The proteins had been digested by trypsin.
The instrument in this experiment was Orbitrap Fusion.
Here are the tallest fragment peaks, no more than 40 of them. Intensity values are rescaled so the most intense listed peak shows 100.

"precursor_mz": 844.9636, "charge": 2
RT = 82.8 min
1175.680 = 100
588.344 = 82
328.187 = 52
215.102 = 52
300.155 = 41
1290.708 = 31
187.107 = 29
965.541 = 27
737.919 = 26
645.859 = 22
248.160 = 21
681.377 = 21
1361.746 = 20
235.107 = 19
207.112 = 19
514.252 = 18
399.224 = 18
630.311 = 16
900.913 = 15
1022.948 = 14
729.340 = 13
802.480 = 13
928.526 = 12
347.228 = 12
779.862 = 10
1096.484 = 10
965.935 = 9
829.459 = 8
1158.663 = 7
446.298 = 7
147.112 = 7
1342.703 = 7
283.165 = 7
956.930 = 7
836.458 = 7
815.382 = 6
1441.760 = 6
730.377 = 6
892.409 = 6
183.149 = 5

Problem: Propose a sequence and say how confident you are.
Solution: DVLADPIYNNKVVTK (very strong)

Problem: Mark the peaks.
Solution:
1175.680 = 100 [y10]
588.344 = 82 [y10^2]
328.187 = 52 [b3]
215.102 = 52 [b2]
300.155 = 41 [internal LAD]
1290.708 = 31 [y11]
187.107 = 29 [a2]
965.541 = 27 [y8]
737.919 = 26 [y13^2]
645.859 = 22 [y11^2]
248.160 = 21 [y2]
681.377 = 21 [y12^2]
1361.746 = 20 [y12]
235.107 = 19 [none]
207.112 = 19 [none]
514.252 = 18 [b5]
399.224 = 18 [b4]
630.311 = 16 [none]
900.913 = 15 [none]
1022.948 = 14 [none]
729.340 = 13 [none]
802.480 = 13 [y7]
928.526 = 12 [none]
347.228 = 12 [y3]
779.862 = 10 [none]
1096.484 = 10 [none]
965.935 = 9 [none]
829.459 = 8 [none]
1158.663 = 7 [y10-NH3]
446.298 = 7 [y4]
147.112 = 7 [y1]
1342.703 = 7 [b12]
283.165 = 7 [none]
956.930 = 7 [none]
836.458 = 7 [parent-NH3^2]
815.382 = 6 [none]
1441.760 = 6 [b13]
730.377 = 6 [none]
892.409 = 6 [none]
183.149 = 5 [none]